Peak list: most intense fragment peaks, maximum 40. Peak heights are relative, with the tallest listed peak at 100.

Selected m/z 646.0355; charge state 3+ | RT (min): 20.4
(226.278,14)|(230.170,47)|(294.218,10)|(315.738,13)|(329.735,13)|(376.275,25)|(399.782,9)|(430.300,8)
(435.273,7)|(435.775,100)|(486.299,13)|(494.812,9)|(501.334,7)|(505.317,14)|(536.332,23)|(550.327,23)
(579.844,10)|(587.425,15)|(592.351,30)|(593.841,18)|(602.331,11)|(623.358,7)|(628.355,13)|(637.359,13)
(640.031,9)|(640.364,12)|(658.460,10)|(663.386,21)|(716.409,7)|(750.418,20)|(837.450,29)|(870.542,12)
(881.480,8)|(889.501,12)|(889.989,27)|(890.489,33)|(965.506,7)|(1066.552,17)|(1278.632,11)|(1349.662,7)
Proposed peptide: [+229.1629]-K[+229.1629]APDTQSSASEK[+229.1629]
Match probability: 99%
Lower-ranked matches: none
Mods: a TMT 6/10/11-plex tag on the N-terminus, a TMT 6/10/11-plex tag on K1 and a TMT 6/10/11-plex tag on K12 | Chemical formula: C74[13C]12H145N18[15N]3O28 | Theoretical neutral mass: 1935.0882 Da | Intensity explained: 71% | Cleavages seen: 10 of 11 | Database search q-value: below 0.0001 | From protein: rRNA-processing protein UTP23 homolog (UTP23, Q9BRU9) | Location: 213-224 | Organism: Homo sapiens | Observed mass: 1935.085 Da | Residues the ladder does not order: P3-D4
Marked peaks: intact tag (230.170), b1++ (294.218), b2++ (329.735), y1 (376.275), b4++ (435.775), b5++ (486.299), y2 (505.317), b6++ (550.327), b1 (587.425), y3 (592.351), b7++ (593.841), b8-H2O++ (628.355), b8++ (637.359), p-H2O+++ (640.031), p-NH3+++ (640.364), b2 (658.460), y4 (663.386), y5 (750.418), y6 (837.450), b4 (870.542), y7 (965.506), y8 (1066.552), y10 (1278.632), y11 (1349.662)

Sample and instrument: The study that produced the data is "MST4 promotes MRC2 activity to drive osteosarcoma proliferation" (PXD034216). Species: Homo sapiens. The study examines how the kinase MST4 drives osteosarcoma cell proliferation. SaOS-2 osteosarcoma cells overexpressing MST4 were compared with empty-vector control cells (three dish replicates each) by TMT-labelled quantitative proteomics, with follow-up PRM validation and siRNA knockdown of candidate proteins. Experimental condition: strain: SaOS-2; material: osteosarcoma cells; tmt mix: MST4 overexpression and empty vector control, three replicates each. Protein digestion was performed with trypsin. Acquisition: HCD on Orbitrap Fusion.